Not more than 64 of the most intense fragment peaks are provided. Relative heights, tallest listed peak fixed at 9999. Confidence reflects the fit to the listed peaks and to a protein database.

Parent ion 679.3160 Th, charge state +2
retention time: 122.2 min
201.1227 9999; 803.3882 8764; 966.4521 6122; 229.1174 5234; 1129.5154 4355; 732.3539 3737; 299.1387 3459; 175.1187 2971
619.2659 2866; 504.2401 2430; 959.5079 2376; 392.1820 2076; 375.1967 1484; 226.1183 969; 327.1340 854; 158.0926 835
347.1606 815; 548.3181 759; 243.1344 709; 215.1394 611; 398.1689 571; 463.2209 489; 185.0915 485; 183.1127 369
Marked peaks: [(201.1227, "a2"), (803.3882, "y7"), (966.4521, "y8"), (229.1174, "b2"), (1129.5154, "y9"), (732.3539, "y6"), (299.1387, "int YY-CO"), (175.1187, "y1"), (619.2659, "y5"), (504.2401, "y4"), (392.1820, "b3"), (375.1967, "y3"), (327.1340, "int YY"), (158.0926, "y1-NH3"), (398.1689, "int YYA"), (463.2209, "int YALD")]
Candidate peptides:
1. DIYYALDEAER: 99%
Modifications: none
Molecular formula: C60H88N14O22
Bond coverage: 8 of 10
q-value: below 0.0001
Source protein: DNA topoisomerase 4 subunit B (parE, Q9HUJ8)
Residues: 533-543
Taxon: Pseudomonas aeruginosa
Neutral mass: 1356.617 Da
Stretches of unproven order: D1-I2, A9-E10

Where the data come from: Derived from Pseudomonas aeruginosa PAO1. Experimental condition: material: cells; medium: M9 minimal medium; time: 16 h (mid-log phase). The proteins had been digested by trypsin. Note that the instrument was Q Exactive.